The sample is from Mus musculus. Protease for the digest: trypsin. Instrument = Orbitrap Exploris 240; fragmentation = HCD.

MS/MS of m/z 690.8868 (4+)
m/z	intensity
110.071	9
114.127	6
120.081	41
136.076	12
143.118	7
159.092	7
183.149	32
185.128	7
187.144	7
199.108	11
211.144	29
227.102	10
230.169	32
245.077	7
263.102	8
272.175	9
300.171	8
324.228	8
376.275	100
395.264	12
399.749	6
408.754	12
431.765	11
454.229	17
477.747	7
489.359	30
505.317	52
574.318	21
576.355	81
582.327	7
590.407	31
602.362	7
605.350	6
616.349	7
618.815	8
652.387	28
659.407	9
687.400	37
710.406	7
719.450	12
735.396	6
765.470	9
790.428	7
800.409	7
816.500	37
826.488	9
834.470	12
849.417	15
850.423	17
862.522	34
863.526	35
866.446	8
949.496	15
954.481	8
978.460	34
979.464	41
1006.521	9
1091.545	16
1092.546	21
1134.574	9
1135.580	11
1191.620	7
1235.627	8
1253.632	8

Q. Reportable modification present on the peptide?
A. Yes, this peptide carries a TMT 6/10/11-plex tag on the N-terminus and a TMT 6/10/11-plex tag on K21.

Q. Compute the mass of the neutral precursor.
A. It is 2759.518 Da, since (m/z − 1.00728) × 4 gives that value.

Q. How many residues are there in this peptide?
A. Residues: 21.

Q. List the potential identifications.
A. (+229.16)-TWGLFDGQTPLLAVTDPETIK(+229.16), probability 0.99

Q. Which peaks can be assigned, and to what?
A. y1 at 376.275 | y2 at 489.359 | y3 at 590.407 | y4 at 719.450 | y5 at 816.500 | y5^2+ at 408.754 | b3 at 574.318 | b4 at 687.400 | b5 at 834.470 | b6 at 949.496 | b7 at 1006.521 | b8 at 1134.574 | b9 at 1235.627 | y5-H2O^2+ at 399.749 | a4 at 659.407 | internal-PLL at 324.228 | internal-PLLA at 395.264 | imm. F at 120.081 | imm. W at 159.092 | whole tag at 230.169 | b8 iso1 at 1135.580

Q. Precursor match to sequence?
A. With a calculated m/z of 690.8861, the error comes to +1.1 ppm.

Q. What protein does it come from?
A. Cytochrome P450 3A11 (Cyp3a11, Q64459), residues 71 to 91.

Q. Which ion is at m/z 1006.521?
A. m/z 1006.521, ion b7, the first 7 residues (TWGLFDG), charge 1+.